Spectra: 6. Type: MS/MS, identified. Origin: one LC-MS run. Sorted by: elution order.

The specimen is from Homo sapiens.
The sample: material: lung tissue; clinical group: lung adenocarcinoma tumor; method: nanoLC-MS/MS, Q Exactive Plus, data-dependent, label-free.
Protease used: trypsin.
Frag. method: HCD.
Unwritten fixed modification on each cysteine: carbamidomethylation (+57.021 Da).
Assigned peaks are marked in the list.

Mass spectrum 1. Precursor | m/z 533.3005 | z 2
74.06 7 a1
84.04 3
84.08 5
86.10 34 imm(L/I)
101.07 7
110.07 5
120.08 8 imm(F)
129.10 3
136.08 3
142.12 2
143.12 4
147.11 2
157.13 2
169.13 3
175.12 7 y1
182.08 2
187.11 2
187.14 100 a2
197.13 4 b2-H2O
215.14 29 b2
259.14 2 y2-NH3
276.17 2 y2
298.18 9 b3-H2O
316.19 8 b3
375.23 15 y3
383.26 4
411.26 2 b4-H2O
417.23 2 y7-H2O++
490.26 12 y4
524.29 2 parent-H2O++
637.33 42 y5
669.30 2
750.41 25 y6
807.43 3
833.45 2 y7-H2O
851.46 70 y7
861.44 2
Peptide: TLTLFN(+0.98)VTR (prob. 99%)

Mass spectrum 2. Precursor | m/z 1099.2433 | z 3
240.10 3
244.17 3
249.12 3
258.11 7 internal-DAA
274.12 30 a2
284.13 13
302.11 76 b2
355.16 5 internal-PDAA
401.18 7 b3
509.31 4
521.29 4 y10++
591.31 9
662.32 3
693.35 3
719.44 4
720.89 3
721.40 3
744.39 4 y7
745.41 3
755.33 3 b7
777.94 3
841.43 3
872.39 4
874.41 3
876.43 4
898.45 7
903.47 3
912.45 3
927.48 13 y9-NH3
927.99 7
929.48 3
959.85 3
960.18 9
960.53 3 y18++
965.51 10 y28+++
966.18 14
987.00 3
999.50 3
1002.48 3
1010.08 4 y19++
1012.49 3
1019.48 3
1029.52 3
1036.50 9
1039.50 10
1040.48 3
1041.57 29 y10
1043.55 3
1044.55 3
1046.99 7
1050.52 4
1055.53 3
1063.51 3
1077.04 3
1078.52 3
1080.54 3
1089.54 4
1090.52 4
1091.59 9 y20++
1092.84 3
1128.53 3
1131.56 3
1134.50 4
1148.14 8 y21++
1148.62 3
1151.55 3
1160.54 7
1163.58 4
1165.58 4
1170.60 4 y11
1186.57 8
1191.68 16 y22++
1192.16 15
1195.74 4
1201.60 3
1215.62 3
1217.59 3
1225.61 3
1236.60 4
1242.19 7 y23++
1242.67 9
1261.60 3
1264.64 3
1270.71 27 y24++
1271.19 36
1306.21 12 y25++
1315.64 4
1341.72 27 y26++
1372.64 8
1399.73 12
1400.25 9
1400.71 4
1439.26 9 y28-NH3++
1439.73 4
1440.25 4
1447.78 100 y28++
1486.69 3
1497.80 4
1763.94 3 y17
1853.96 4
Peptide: DWVPDAAGTSLYVRPVLIGNEPSLGVSQPTR with an M+1 precursor (prob. 90%)

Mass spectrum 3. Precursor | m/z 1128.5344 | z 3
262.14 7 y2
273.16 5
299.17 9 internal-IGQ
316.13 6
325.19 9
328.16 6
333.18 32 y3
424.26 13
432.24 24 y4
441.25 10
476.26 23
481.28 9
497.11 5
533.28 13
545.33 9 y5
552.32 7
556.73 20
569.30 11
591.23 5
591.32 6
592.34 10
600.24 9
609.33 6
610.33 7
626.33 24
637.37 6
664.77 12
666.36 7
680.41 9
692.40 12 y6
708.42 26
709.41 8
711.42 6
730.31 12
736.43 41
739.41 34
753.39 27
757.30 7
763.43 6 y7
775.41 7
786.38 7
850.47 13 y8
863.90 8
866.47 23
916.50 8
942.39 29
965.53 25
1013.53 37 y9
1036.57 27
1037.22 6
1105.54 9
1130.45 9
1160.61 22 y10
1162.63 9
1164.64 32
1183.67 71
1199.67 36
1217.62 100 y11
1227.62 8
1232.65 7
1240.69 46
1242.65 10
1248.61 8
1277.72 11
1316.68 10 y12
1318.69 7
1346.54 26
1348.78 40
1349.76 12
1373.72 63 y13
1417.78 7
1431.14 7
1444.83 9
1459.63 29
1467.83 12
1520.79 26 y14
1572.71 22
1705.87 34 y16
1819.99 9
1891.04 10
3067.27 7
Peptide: (+42.01)-M(+15.99)TEAQEDGQSTSELIGQFGVGFYSAFLVADK (prob. 90%)

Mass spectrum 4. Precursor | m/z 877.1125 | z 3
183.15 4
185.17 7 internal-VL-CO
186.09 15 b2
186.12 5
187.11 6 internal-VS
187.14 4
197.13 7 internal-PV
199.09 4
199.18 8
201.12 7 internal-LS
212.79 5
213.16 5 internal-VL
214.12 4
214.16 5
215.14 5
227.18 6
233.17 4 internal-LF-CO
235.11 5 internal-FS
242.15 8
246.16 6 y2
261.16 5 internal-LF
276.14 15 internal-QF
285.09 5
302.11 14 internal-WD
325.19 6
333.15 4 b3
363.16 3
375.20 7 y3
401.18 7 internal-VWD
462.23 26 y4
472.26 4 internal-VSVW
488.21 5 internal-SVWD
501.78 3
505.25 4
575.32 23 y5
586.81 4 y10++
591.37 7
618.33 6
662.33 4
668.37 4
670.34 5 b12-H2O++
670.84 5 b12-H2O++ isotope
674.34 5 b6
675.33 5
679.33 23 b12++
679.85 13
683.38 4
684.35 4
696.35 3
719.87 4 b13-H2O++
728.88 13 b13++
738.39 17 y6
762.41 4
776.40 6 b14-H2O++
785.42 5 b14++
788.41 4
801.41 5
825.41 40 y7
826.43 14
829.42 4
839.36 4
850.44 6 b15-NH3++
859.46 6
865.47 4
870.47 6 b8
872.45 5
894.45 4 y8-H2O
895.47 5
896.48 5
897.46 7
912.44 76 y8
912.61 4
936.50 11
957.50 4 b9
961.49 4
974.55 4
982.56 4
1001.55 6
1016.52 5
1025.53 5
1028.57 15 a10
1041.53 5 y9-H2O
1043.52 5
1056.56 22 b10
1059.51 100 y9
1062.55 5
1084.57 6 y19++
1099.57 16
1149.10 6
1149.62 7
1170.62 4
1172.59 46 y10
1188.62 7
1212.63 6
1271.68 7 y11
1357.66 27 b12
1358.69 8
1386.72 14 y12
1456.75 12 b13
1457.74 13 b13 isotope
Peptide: GQFQGRPVSVWDVLFSSYLSEAR with an M+1 precursor (prob. 90%)

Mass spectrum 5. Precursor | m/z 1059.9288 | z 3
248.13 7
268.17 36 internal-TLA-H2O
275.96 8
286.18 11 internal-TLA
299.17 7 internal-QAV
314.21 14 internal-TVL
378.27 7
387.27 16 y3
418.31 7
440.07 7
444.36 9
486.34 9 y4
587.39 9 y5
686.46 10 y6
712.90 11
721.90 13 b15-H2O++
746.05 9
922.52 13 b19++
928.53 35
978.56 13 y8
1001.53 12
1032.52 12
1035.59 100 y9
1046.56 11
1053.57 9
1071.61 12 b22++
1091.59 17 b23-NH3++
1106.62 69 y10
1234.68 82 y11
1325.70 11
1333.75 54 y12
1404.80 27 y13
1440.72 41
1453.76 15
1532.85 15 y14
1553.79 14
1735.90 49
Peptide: KIAIFGATGQTGLTTLAQAVQAGYEVTVLVR with an M+1 precursor (prob. 90%)

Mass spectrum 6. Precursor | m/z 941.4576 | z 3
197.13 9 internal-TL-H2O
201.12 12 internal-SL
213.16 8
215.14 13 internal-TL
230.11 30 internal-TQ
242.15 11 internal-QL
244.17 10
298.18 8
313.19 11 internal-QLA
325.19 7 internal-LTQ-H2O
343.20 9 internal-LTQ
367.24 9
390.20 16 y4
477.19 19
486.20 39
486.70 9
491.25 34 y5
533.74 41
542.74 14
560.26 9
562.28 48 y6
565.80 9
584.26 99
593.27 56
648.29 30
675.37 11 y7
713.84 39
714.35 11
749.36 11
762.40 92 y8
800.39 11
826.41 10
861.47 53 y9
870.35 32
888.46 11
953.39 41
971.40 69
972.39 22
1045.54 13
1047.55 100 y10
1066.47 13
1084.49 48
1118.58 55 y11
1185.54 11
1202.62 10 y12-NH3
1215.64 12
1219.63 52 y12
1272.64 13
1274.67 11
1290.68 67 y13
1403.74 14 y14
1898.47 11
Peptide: (+42.01)-M(+15.99)QDLDEDATLTQLATAWVSLATGGEK (prob. 90%)